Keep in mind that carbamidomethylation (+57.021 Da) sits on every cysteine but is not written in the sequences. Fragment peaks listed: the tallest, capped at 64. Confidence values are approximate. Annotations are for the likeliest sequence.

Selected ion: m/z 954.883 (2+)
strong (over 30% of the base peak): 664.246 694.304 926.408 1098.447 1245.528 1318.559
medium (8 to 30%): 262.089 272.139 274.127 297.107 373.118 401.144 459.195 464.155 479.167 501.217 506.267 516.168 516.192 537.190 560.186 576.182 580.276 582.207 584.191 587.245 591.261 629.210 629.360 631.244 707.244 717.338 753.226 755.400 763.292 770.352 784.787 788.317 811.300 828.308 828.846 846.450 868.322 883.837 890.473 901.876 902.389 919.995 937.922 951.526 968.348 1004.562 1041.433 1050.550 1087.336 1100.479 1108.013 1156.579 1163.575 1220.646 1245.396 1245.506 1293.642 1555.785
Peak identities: 479.167 (b4), 576.182 (b5-17), 580.276 (y4), 664.246 (b6), 694.304 (y5), 811.300 (b7), 868.322 (b8), 926.408 (y7), 1041.433 (y8), 1098.447 (y9), 1245.528 (y10)
Assignment: SMEMNAFGDMTNEEFR, 0.90
Share of listed intensity explained: 34%; Backbone bonds with an ion: 7 of 15; Protein match: Procathepsin L (Ctsl, P06797); Organism: Mus musculus; Residues the ladder does not order: S1-M4, N5-A6, M10-T11, E13-R16

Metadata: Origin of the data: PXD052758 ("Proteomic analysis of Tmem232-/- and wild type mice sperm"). organism=Mus musculus. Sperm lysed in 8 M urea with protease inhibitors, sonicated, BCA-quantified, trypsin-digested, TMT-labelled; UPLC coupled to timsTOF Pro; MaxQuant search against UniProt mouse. Conditions of this sample: material: sperm from caudal epididymis; time: 8 weeks old; multiplexed genotypes: Tmem232 knockout and wild type. Enzyme used for proteolysis: trypsin. Data were collected on timsTOF Pro. Where isotope peaks gave a fragment's charge, it was converted to its singly charged m/z.